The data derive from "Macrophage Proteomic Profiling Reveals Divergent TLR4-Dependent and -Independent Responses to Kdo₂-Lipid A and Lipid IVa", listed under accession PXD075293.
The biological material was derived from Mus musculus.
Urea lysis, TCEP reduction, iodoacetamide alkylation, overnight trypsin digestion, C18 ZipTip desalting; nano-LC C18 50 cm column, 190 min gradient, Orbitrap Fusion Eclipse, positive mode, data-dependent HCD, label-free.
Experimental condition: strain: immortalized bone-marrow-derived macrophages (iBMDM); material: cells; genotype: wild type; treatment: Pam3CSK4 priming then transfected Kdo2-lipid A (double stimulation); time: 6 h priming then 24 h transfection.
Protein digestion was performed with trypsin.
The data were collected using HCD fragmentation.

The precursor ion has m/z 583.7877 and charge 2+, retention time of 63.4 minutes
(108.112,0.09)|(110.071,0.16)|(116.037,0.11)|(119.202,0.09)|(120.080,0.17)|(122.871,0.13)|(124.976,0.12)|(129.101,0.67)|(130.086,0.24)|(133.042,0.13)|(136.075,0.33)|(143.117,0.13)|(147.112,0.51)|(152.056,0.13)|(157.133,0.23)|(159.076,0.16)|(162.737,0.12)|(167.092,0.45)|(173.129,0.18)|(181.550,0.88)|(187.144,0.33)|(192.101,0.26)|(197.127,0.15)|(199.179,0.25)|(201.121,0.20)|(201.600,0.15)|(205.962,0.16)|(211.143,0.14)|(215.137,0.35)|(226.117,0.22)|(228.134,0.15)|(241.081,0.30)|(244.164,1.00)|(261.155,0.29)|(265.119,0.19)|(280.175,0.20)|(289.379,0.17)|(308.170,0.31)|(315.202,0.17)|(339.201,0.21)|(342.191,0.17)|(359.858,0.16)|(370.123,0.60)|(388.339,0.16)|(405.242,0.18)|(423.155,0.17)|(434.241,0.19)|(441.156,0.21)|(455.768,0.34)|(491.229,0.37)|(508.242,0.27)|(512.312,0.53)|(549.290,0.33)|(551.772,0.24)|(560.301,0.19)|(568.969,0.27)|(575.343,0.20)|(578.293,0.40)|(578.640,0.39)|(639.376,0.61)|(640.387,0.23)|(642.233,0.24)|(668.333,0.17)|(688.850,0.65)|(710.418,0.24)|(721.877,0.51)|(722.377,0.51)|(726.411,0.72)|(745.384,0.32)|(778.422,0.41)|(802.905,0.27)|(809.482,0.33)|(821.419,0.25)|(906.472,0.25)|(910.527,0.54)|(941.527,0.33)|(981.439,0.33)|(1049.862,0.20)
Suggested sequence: (pyro)-QEEASGGPLAPK
Estimated probability: 0.99
Other possibilities: n/a
Mods: cyclisation to pyroglutamate on the N-terminus; Chemical formula: C50H79N13O19; Calculated monoisotopic mass: 1165.5615 Da; Matched intensity: 24%; Species: Mus musculus; Neutral mass: 1165.561 Da; Order not fixed by the main ion series: Q1-E2, P8-L9
Marked peaks:
y1-18 129.101
y1-17 130.086
y1 147.112
b2 241.081
y2 244.164
y3 315.202
internal-GPLA 339.201
b3 370.123
b4 441.156
y7 639.376
b7 642.233
y8 726.411